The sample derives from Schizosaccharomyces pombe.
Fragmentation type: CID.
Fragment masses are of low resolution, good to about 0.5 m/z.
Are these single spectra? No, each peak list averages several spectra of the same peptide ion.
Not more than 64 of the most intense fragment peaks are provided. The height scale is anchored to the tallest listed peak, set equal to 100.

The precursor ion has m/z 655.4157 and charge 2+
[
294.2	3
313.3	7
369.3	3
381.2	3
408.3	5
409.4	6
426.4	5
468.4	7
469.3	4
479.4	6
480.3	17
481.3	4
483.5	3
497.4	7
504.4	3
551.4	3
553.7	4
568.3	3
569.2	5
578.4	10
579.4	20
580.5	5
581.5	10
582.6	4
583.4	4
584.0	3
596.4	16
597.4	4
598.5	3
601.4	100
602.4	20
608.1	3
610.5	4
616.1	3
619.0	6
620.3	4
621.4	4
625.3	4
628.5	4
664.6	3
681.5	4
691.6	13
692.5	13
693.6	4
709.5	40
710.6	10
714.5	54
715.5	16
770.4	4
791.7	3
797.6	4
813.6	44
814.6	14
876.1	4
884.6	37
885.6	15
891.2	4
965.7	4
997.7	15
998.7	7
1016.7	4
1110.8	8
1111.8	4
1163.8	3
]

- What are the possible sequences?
  QALLAVLPPIFK - 0.99

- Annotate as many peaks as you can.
  294.2 y2, 313.3 b3, 408.3 b4-H2O, 409.4 b4-NH3, 426.4 b4, 479.4 b5-H2O, 480.3 b5-NH3, 481.3 b5-NH3 iso1, 497.4 b5, 504.4 y4, 578.4 b6-H2O, 579.4 b6-NH3, 580.5 b6-NH3 iso1, 583.4 y5-H2O, 596.4 b6, 597.4 b6 iso1, 601.4 y5, 602.4 y5 iso1, 681.5 a7, 691.6 b7-H2O, 692.5 b7-NH3, 693.6 b7-NH3 iso1, 709.5 b7, 710.6 b7 iso1, 714.5 y6, 715.5 y6 iso1, 813.6 y7, 814.6 y7 iso1, 884.6 y8, 997.7 y9, 1016.7 b10, 1110.8 y10, 1111.8 y10 iso1, 1163.8 b11

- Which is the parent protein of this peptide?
  Dihydrosphingosine 1-phosphate phosphatase C823.11 (SPAC823.11, Q9P6N5), residues 320 to 331.

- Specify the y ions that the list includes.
  y2, y4, y5, y6, y7, y8, y9 and y10.

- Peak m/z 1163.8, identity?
  m/z 1163.8 is labelled b11, which refers to the first 11 residues (QALLAVLPPIF), charge 1+.